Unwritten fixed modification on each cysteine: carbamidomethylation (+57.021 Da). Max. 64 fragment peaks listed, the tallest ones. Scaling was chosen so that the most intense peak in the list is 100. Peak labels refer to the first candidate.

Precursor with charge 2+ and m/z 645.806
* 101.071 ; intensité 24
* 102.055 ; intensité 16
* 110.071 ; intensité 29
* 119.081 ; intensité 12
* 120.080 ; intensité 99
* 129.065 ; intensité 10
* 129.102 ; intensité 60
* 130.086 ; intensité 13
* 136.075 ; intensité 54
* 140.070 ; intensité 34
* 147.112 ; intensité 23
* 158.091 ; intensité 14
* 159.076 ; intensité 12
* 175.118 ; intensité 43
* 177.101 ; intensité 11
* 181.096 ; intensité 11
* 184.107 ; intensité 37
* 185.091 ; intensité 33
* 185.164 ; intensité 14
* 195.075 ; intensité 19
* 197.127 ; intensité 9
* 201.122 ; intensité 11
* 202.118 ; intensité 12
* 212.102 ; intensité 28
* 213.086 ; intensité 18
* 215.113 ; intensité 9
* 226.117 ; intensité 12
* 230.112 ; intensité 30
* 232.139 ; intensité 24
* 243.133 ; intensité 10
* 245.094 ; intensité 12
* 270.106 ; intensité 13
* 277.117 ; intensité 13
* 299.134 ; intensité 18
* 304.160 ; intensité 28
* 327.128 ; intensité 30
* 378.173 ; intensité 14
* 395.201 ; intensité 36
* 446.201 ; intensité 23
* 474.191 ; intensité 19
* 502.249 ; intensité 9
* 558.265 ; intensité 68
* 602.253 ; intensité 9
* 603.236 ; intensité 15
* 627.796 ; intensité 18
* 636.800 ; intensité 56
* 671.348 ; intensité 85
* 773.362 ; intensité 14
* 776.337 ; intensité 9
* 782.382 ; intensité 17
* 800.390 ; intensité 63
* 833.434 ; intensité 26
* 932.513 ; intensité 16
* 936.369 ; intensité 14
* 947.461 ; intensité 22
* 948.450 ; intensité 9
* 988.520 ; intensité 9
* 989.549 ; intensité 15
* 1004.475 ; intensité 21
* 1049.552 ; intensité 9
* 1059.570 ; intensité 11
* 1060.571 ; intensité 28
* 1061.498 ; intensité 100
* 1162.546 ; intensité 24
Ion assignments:
m/z 175.118: y1
m/z 232.139: y2
m/z 395.201: y3
m/z 558.265: y4
m/z 671.348: y5
m/z 800.390: y6
m/z 947.461: y7
m/z 1004.475: y8
m/z 1061.498: y9
m/z 1162.546: y10
m/z 230.112: b2
m/z 158.091: y1-NH3
m/z 215.113: y2-NH3
m/z 378.173: y3-NH3
m/z 782.382: y6-H2O
m/z 212.102: b2-H2O
m/z 213.086: b2-NH3
m/z 270.106: b3-NH3
m/z 327.128: b4-NH3
m/z 474.191: b5-NH3
m/z 602.253: b6-H2O
m/z 603.236: b6-NH3
m/z 101.071: a1
m/z 202.118: a2
m/z 636.800: parent-H2O++
m/z 159.076: TG internal
m/z 243.133: EL internal
m/z 277.117: FE internal
m/z 102.055: imm(E)
m/z 120.080: imm(F)
m/z 136.075: imm(Y)
Best hit: QTGGFELYYGR
ID confidence: secure
Modified residues: none | Share of listed intensity explained: 62% | Bond coverage: 10 of 10 | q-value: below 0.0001 | Protein match: DNAJC10 (MEDL_47764, A0A8S3TVC8) | Order taken from the database: none

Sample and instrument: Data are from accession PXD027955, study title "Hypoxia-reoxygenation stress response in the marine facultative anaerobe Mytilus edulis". Species of origin: Mytilus edulis. Sample conditions: material: digestive gland mitochondria; extract: phosphoprotein enrichment; treatment: normoxic control. For digestion, trypsin was used. MS/MS acquired on Q Exactive.